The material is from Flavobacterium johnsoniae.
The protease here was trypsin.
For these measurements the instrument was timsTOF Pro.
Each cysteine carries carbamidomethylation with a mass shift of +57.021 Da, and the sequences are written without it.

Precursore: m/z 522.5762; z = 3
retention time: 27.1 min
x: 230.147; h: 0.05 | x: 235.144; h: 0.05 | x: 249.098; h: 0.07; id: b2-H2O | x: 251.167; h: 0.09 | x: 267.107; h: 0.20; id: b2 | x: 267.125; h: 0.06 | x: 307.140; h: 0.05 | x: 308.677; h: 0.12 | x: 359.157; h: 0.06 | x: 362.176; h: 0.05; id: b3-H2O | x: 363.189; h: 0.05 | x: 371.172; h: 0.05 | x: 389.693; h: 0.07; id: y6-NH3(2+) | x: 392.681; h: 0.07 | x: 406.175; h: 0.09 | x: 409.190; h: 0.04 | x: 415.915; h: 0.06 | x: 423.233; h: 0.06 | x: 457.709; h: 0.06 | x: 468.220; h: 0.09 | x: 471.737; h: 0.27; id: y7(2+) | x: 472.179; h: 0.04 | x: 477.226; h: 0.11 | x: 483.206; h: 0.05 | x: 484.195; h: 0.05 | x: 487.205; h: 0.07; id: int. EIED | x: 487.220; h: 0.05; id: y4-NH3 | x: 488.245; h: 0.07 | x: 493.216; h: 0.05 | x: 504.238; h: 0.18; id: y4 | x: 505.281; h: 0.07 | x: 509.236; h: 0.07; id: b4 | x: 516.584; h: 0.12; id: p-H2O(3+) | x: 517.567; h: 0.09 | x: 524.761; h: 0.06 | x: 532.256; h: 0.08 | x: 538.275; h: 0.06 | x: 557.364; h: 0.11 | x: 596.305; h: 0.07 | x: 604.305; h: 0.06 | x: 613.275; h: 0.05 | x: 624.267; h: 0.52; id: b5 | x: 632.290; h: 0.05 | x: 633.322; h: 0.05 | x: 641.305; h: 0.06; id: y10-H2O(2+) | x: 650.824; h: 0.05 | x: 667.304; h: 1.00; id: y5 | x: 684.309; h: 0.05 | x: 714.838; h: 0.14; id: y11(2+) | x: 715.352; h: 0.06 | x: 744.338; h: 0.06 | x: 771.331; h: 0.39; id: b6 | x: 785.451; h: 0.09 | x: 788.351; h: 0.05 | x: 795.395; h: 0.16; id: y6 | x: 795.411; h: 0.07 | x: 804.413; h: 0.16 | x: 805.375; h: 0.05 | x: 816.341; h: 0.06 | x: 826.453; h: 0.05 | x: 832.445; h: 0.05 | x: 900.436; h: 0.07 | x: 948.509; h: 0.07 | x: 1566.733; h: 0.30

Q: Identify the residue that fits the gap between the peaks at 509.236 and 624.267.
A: That is a gap of 115.031, so it matches aspartate (D) (residue mass 115.027).

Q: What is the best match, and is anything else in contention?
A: HEIEDFKYEAER
ID confidence: 99%

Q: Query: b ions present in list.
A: b2, b4, b5 and b6.

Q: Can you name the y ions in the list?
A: y4, y5, y6, y7 and y11.

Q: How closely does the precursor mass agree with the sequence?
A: The calculated value is m/z 522.5792, and the resulting error is -5.8 ppm.